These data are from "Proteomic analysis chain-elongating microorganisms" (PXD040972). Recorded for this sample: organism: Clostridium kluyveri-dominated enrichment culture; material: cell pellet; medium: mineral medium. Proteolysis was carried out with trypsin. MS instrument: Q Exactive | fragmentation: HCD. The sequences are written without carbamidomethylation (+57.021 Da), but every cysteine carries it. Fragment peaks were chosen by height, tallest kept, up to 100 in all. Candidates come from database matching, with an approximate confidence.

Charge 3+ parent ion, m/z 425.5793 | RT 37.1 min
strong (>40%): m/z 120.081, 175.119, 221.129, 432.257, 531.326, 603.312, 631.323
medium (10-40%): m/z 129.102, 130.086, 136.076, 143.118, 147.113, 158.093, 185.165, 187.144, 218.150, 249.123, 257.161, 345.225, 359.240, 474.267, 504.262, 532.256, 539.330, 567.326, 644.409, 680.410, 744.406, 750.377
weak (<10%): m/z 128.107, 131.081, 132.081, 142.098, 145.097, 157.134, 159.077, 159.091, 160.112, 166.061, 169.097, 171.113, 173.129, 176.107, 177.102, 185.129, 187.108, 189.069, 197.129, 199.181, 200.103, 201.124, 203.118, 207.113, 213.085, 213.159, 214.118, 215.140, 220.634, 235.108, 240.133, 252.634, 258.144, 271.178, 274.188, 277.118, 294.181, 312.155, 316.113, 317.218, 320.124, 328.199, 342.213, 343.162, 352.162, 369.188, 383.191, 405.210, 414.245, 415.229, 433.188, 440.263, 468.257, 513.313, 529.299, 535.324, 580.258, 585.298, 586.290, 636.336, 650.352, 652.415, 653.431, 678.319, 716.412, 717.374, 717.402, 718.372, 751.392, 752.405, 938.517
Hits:
1. M[Oxidation]REVVIVSAVR, secure, 99%
Modified residues: oxidation on M1
Molecular formula: C54H99N17O16S
Calculated monoisotopic mass: 1273.7176 Da
Intensity explained: 39%
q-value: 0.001
Measured neutral mass: 1273.716 Da
Residues the ladder does not order: M1-E3
Marked peaks: {"y4": 432.257, "y5": 531.326, "b5": 631.323, "y1": 175.119, "b4": 532.256, "y6": 644.409, "b6": 744.406, "b5-CH4SO": 567.326, "y3": 345.225, "y2-NH3": 257.161, "y1-NH3": 158.093, "a4": 504.262, "b6-CH4SO": 680.410, "b3": 433.188, "b4-CH4SO": 468.257, "y2": 274.188, "a6": 716.412, "internal-VSA": 258.144, "y4-NH3": 415.229, "internal-VSA-H2O": 240.133, "y3-NH3": 328.199, "y5-H2O": 513.313, "b3-CH4SO": 369.188, "y4-H2O": 414.245}